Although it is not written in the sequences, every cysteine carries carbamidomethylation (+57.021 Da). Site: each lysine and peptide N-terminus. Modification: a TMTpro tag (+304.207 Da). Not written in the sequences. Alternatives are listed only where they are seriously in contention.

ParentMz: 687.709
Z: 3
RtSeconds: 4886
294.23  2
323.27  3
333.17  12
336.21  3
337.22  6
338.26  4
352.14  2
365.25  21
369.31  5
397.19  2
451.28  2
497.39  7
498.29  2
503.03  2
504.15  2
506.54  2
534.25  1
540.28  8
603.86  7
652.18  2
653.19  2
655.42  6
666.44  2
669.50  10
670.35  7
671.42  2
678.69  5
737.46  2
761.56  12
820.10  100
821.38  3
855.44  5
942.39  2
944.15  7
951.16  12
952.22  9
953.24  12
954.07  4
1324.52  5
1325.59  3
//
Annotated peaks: b9(2+) = 761.56 | y4 = 540.28 | b12(2+) = 944.15 | b6(2+) = 603.86 | y5 = 655.42 | b1(2+) = 369.31 | y7 = 855.44 | y12 = 1324.52 | y12 iso1 = 1325.59 | b4(2+) = 503.03
Candidate sequences: {"KPGISDVTDYSDR": 0.99}
Chemical formula: C77[13C]14H147N19[15N]4O30
Calculated monoisotopic mass: 2060.1035 Da
Matched intensity: 20%
Bonds covered: 6 of 12
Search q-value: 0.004
Source protein: Tyrosine-protein phosphatase non-receptor type 13 (PTPN13, Q12923)
Location: 1306-1318
Observed mass: 2060.105 Da
Order not fixed by the main ion series: P2-I4, S5-D6, V7-T8, Y10-D12

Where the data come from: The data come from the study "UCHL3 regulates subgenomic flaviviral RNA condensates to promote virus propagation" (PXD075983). This one is from Homo sapiens. Sample details: strain: HEK293; material: streptavidin pulldown of cell lysate; extract: biotinylated proteins (BASU proximity labelling, streptavidin enrichment); mixed conditions: ZIKV sfRNA-BoxB or control RNA motif, Zika virus or mock infection. enzyme=trypsin. Instrument: Q Exactive HF; fragmentation: CID. Fragment tolerance: 0.5 m/z.